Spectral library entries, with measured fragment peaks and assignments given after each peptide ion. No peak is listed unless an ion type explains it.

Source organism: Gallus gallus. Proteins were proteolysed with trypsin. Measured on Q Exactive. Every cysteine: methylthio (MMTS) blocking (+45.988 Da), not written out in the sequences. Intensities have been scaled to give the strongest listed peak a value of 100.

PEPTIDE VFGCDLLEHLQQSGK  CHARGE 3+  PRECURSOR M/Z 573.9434
101.071 6 imm(Q)
110.072 14 imm(H)
120.081 100 imm(F)
179.030 3 internal GC-CO
201.124 9 internal DL-CO
207.026 3 internal GC
219.148 40 a2
227.176 3 internal LL
229.118 5 internal DL
247.144 7 b2
251.150 3 internal HL
291.167 13 y3
304.166 3 b3
322.053 19 internal GCD
342.204 2 internal DLL
378.117 3 internal CDL
380.193 4 internal LEH
402.200 4 y4-NH3
419.225 4 y4
530.261 7 y5-NH3
547.284 6 y5
576.823 4 y10++
634.336 4 y11++
660.367 11 y6
708.827 4 y12++
737.347 21 y13++
797.424 20 y7
810.885 8 y14++
926.461 20 y8
1039.554 13 y9
Assignment confidence: 0.99

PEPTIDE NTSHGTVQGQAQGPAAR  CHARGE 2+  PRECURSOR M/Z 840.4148
110.072 39 imm(H)
175.119 18 y1
188.104 3 a2
195.087 7 internal HG
216.098 8 b2
225.098 9 internal SH
412.192 9 a4
414.247 6 y4
422.179 11 b4-H2O
440.190 16 b4
471.270 19 y5
497.212 14 b5
580.245 9 b6-H2O
598.265 16 b6
670.357 14 y7
680.337 16 y14-H2O++
689.354 65 y14++
723.857 7 y15-H2O++
732.866 31 y15++
783.378 9 y16++
825.384 7 b8
831.902 100 precursor-NH3++
855.443 41 y9
983.503 52 y10
1082.573 25 y11
1183.616 26 y12
1240.638 94 y13
1377.679 11 y14
1464.722 8 y15
Assignment confidence: 0.99